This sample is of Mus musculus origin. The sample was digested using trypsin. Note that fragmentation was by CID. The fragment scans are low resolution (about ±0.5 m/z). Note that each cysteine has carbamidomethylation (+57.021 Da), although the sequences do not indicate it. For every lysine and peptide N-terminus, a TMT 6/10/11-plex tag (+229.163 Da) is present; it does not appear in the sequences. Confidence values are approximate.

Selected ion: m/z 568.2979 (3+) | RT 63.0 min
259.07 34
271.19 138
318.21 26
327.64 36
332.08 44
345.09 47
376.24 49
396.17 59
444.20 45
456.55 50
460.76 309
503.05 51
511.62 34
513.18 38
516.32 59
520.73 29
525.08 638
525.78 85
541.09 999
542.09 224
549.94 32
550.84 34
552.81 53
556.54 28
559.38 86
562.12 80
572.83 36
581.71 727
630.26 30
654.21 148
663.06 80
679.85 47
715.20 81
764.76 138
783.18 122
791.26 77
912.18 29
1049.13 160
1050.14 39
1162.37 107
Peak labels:
  345.09 y3 +AVR
  444.20 y4 +V
  541.09 y5 +P
  271.19 y5^2
  654.21 y6 +L
  327.64 y6^2
  783.18 y7 +E
  912.18 y8 +E
  456.55 y8^2
  520.73 y9^2 +Q
  503.05 b2 +SW
  663.06 b3 +C
  791.26 b4 +Q
  460.76 b5^2 +E
  1049.13 b6 +E
  525.08 b6^2
  1162.37 b7 +L
  581.71 b7^2
  630.26 b8^2 +P
  679.85 b9^2 +V
  715.20 b10^2 +A
  764.76 b11^2 +V
  511.62 y9-H2O^2
  562.12 p-H2O^3
  542.09 y5 M+1
  1050.14 b6 M+1
Peptide call: SWCQEELPVAVR
Est. probability: 99%
Modifications: only the fixed ones | Chemical formula: C72[13C]4H120N19[15N]O22S | Share of listed intensity explained: 87% | Cleavages seen: 10 of 11 | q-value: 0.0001 | Species: Mus musculus | Precursor neutral mass: 1701.872 Da | Order taken from the database: S1-W2